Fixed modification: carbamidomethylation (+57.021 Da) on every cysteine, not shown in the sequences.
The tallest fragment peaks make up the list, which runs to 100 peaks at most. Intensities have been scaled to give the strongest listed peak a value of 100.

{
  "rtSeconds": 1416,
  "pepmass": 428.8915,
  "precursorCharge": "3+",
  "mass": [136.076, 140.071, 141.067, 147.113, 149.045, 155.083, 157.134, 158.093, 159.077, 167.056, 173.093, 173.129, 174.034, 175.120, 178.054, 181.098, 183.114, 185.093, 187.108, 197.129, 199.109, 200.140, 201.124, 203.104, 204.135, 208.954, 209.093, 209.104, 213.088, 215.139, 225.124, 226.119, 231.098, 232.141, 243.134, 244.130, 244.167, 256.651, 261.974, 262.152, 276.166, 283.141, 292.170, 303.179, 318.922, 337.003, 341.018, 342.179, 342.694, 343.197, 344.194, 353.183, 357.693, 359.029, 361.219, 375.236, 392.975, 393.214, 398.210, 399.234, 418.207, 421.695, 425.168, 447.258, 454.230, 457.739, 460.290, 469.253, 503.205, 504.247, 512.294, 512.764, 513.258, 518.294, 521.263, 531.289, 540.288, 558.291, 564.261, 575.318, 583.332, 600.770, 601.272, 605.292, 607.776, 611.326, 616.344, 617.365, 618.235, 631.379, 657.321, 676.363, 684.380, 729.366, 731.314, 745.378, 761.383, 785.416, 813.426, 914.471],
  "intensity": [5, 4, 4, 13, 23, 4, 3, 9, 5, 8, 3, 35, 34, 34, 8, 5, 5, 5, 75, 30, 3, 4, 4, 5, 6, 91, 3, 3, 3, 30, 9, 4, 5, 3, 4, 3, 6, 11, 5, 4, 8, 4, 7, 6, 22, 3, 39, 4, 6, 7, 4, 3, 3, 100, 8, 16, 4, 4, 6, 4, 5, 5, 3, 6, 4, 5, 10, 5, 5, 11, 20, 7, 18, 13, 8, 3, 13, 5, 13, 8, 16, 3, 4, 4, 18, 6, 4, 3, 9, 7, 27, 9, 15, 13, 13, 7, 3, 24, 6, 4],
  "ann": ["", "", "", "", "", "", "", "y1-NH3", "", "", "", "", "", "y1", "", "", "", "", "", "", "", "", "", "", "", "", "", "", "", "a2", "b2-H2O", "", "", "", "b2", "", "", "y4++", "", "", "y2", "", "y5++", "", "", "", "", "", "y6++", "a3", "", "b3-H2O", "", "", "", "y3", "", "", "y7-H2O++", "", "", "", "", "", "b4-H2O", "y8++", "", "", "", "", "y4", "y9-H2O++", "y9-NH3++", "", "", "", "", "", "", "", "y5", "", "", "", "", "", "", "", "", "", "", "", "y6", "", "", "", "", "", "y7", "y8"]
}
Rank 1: ELQTETAHVTR (prob. 99%)
Precursor error: +4.4 ppm; Intensity explained: 22%; Bonds covered: 9 of 10; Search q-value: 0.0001; Protein match: P-type Ca(2+) transporter (CHLRE_05g242350v5, A0A2K3DSH1); Position in protein: 127-137; Species: Chlamydomonas reinhardtii; Precursor neutral mass: 1283.653 Da
Looks chimeric with: SRPQAATDVSVR, charge 3, m/z 429.57; its peaks: y3 361.219, y4 460.290, b4 469.253, b5 540.288, y5 575.318, b6 611.326, y6 676.363

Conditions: Species: Chlamydomonas reinhardtii. Proteolysis: trypsin. Mass spectrometer used: Orbitrap Exploris 480.